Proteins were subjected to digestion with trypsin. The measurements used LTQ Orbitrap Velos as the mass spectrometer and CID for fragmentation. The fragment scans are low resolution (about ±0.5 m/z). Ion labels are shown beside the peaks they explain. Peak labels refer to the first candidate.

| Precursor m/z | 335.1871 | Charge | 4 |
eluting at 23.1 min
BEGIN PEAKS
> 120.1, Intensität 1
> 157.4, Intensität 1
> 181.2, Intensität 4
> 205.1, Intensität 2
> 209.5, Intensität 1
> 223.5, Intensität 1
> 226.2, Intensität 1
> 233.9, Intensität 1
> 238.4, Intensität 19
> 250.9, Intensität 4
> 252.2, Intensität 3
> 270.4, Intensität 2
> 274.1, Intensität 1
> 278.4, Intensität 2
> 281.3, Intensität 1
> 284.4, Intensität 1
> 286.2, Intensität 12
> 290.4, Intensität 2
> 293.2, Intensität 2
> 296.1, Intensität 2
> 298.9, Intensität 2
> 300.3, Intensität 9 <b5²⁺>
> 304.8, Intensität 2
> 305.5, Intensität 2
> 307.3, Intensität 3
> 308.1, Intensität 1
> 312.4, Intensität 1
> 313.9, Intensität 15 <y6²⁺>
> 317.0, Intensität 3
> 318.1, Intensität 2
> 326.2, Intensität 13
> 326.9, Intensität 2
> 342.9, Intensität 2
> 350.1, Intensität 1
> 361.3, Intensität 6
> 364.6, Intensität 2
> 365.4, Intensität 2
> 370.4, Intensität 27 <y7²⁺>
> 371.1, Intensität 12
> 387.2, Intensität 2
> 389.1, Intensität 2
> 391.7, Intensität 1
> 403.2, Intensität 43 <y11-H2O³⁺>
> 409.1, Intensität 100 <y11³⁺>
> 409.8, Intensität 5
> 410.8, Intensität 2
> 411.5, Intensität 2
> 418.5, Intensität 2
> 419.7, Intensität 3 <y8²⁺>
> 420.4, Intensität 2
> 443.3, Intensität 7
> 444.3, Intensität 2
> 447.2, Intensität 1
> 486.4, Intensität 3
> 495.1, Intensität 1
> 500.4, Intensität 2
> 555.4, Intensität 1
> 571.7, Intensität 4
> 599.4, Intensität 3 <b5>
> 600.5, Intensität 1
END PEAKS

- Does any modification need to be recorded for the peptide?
  None to report.

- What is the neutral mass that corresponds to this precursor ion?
  1336.719 Da; that is (m/z − 1.00728) times 4.

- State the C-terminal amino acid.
  Arginine, symbol R.

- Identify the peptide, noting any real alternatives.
  IDRDVLAHSGVR
Estimated confidence: confident, 98%

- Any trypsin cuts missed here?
  Count: 1. Location: after R3.

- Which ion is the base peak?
  m/z 409.1 is labelled y11³⁺, which refers to the last 11 residues (DRDVLAHSGVR), charge 3+.

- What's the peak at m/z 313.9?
  Ion y6²⁺ is the peak at m/z 313.9: the last 6 residues (AHSGVR), charge 2+.

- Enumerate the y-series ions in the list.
  y6, y7, y8 and y11.